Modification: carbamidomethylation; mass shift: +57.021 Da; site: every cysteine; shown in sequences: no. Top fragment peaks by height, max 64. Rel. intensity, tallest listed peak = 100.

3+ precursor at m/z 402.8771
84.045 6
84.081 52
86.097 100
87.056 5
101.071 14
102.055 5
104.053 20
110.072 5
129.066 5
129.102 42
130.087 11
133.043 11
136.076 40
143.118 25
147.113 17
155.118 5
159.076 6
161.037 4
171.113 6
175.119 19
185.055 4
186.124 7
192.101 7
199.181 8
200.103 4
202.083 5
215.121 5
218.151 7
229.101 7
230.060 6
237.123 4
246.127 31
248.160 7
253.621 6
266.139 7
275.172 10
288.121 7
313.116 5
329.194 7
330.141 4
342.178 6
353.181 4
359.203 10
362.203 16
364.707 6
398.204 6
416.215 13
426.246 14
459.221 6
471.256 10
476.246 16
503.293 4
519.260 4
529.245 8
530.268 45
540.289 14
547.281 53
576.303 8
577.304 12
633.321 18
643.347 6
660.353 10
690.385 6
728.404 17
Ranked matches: {"KSAEMIANSGAK": "almost certain"}
Modified residues: none | Elemental formula: C49H87N15O18S | Monoisotopic mass: 1205.6074 Da | Error: +1.7 ppm | From protein: TOM70 (MEDL_47687, A0A8S3U2T2) | Residues: 244-255 | Stretches of unproven order: K1-E4, M5-I6
Peak labels:
86.097  Imm-L/I
547.281  y(6)
84.081  Imm-K-17
129.102  y(1)-18
104.053  Imm-M
147.113  y(1)
476.246  y(5)
362.203  y(4)
416.215  b(4)
130.087  y(1)-17
275.172  y(3)
529.245  b(5)-18
288.121  internal SAE
218.151  y(2)
459.221  y(5)-17
398.204  b(4)-18
643.347  y(7)-17
84.045  Imm-E-18
102.055  Imm-E
87.056  Imm-N
330.141  internal ANSG

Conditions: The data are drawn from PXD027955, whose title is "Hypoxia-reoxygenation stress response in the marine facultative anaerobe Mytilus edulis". Source species: Mytilus edulis. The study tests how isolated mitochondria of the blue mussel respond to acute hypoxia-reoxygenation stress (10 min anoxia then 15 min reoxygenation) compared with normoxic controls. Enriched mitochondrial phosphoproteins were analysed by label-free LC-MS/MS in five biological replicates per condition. Sample details: material: digestive gland mitochondria; extract: phosphoprotein enrichment; treatment: hypoxia-reoxygenation (10 min anoxia, 15 min reoxygenation). Enzyme used for proteolysis: trypsin. Source instrument: Q Exactive.